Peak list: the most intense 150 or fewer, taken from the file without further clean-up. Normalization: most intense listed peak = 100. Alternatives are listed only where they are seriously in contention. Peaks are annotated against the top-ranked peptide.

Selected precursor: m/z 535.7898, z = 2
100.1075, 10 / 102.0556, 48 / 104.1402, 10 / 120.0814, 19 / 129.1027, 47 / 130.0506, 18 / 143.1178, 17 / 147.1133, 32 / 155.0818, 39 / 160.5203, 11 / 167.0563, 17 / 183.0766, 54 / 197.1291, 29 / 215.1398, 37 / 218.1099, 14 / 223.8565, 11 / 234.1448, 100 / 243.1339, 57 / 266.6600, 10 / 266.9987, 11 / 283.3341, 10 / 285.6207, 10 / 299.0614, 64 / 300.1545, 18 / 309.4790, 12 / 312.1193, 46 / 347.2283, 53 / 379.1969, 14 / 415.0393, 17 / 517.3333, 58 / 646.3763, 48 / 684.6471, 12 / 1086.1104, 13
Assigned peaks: 147.1133 (y1) | 234.1448 (y2) | 347.2283 (y3) | 517.3333 (y5) | 646.3763 (y6) | 183.0766 (b2) | 312.1193 (b3) | 129.1027 (y1-H2O) | 155.0818 (a2) | 215.1398 (int. EL-CO) | 243.1339 (int. EL) | 300.1545 (int. EAV) | 102.0556 (immonium E)
ID: [-17.0265]-QAELEAVISK (99%)
Mods: cyclisation to pyroglutamate on the N-terminus | Precursor error: -0.5 ppm | Share of listed intensity explained: 66% | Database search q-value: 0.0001 | Protein: Manganese-dependent inorganic pyrophosphatase (ppaC, P37487) | Precursor neutral mass: 1069.565 Da | Order taken from the database: Q1-A2, A6-V7

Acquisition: Biological source: Bacillus subtilis subsp. subtilis str. 168. B. subtilis 168 cells crosslinked in cell with DSSO or untreated, lysed, native size-exclusion co-fractionation, trypsin digestion, C18 cleanup; label-free LC-MS/MS on Q Exactive HF with Ultimate 3000, 90 min gradient; MaxQuant peak lists. The sample: strain: 168. The enzyme used for digestion was trypsin.